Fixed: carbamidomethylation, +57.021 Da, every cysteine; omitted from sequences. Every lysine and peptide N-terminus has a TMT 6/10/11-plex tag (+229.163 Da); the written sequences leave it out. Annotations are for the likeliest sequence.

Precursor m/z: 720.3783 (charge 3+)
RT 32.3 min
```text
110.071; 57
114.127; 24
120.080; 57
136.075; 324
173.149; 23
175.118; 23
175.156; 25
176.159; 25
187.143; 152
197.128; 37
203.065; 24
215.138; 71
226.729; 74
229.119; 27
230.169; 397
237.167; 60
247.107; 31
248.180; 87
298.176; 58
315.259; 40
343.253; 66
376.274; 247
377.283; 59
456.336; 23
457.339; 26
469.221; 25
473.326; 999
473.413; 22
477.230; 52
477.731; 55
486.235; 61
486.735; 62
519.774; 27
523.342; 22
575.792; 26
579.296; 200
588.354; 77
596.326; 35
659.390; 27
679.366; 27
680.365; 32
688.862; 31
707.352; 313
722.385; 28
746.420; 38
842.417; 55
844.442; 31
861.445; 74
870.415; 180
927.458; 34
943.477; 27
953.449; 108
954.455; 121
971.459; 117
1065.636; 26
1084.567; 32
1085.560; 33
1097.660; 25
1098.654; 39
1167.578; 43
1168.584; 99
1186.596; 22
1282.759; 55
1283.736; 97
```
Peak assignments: y(1) 376.274; y(2) 473.326; y(2) 2+ 237.167; y(3) 588.354; y(4) 659.390; y(5) 746.420; y(6) 861.445; b(3) 579.296; b(4) 707.352; b(5) 870.415; b(6) 971.459; b(6)-H2O 953.449; b(8)-H2O 1167.578; a(4) 679.366; a(5) 842.417; a(6) 943.477; TL-CO internal 187.143; TL-H2O internal 197.128; SD internal 203.065; TL internal 215.138; ID internal 229.119; immonium F 120.080; immonium Y 136.075; cleaved tag 230.169; y(1) M+1 377.283; b(6)-H2O M+1 954.455
Peptide: FSDQYTLTIDSADPK
Assignment confidence: confident
Not ruled out: none
PTMs: only the fixed ones
Mass error: -3.2 ppm
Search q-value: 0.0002
Observed mass: 2158.113 Da

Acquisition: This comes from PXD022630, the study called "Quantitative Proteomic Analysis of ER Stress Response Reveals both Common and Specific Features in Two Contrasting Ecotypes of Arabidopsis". The analysed material came from Arabidopsis thaliana. The sample: material: whole seedlings. Digestion of the proteins employed trypsin. The peptide ions were fragmented by HCD; the mass spectrometer was Q Exactive.